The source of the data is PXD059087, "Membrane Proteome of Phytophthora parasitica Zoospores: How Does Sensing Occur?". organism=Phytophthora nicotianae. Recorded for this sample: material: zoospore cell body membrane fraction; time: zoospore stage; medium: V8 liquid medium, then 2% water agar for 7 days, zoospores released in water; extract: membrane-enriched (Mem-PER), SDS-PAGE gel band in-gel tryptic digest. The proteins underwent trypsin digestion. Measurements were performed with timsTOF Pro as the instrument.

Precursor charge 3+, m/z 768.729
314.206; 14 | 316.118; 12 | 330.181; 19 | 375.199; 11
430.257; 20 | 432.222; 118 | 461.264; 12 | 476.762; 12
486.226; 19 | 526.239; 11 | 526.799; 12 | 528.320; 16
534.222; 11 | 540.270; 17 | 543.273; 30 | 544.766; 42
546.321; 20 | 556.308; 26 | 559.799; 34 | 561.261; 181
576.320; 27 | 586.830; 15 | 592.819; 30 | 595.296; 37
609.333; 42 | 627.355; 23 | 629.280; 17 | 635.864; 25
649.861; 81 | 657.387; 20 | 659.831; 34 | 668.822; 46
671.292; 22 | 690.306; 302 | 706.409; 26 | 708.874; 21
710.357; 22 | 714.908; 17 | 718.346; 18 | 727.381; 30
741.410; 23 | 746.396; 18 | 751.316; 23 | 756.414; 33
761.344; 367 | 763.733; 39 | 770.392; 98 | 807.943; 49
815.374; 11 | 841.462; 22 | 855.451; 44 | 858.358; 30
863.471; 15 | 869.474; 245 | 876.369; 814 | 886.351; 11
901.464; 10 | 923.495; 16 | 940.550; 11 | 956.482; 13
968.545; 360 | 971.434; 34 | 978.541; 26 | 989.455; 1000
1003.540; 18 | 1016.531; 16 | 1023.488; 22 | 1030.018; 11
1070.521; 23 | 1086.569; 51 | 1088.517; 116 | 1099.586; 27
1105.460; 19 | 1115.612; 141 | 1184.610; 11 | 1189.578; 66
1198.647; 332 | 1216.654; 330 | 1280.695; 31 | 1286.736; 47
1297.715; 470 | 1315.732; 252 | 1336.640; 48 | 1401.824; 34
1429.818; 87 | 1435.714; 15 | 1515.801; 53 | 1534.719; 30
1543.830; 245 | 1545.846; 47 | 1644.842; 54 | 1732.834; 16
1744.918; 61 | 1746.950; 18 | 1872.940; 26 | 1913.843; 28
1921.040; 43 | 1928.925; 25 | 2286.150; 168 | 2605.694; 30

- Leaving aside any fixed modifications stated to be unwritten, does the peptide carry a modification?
  No.

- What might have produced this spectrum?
  IKEANDVVVFTVIDAEEGEAR - almost certain

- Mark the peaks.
    314.206 internal TVI
  375.199 y3
  432.222 y4
  486.226 y9-H2O²⁺
  544.766 y10²⁺
  556.308 b5
  561.261 y5
  595.296 y11²⁺
  649.861 b12-NH3²⁺
  668.822 y12²⁺
  690.306 y6
  714.908 b13²⁺
  718.346 y13²⁺
  761.344 y7
  807.943 b15²⁺
  858.358 y8-H2O
  863.471 b16-H2O²⁺
  869.474 b8
  876.369 y8
  940.550 a9
  956.482 b18-H2O²⁺
  968.545 b9
  971.434 y9-H2O
  989.455 y9
  1023.488 y19-NH3²⁺
  1030.018 b19²⁺
  1070.521 y10-H2O
  1088.517 y10
  1115.612 b10
  1189.578 y11
  1198.647 b11-H2O
  1216.654 b11
  1297.715 b12-H2O
  1315.732 b12
  1336.640 y12
  1435.714 y13
  1543.830 b14
  1872.940 b17

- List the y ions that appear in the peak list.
  y3, y4, y5, y6, y7, y8, y9, y10, y11, y12 and y13.

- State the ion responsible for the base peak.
  The peak at m/z 989.455 comes from y9, that is, the last 9 residues (IDAEEGEAR), charge 1+.